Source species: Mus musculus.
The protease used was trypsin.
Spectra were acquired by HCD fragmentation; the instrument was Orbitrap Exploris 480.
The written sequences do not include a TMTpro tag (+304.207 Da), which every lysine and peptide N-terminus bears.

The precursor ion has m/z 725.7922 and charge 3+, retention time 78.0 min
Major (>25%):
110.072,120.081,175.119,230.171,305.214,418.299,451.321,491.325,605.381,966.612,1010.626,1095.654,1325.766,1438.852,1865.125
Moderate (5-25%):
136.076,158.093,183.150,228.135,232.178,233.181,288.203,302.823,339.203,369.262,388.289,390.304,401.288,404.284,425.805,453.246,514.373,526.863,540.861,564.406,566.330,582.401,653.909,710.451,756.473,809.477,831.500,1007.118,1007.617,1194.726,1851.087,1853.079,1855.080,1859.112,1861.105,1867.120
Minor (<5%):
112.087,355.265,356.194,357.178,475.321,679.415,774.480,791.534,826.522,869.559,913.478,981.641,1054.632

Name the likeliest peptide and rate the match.
KLMVEPLQNILIR (99%)

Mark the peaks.
175.119	y_1
288.203	y_2
401.288	y_3
514.373	y_4
756.473	y_6
869.559	y_7
966.612	y_8
1095.654	y_9
1194.726	y_10
1325.766	y_11
1438.852	y_12
369.262	b_1++
425.805	b_2++
981.641	b_3
491.325	b_3++
540.861	b_4++
605.381	b_5++
653.909	b_6++
710.451	b_7++
774.480	b_8++
831.500	b_9++
158.093	y_1-NH3
339.203	PLQ internal
356.194	LQN internal
453.246	PLQN internal
566.330	PLQNI internal
679.415	PLQNIL internal
112.087	imm(R-NH3)
305.214	cleaved tag

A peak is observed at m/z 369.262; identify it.
The annotation at m/z 369.262 is b_1++, which stands for the first residue (K), charge 2+.

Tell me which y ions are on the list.
y1, y2, y3, y4, y6, y7, y8, y9, y10, y11 and y12.

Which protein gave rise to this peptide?
Cullin-2 (Cul2, Q9D4H8), residues 149 to 161.

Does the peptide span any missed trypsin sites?
The chain stayed uncut after K1, which makes 1.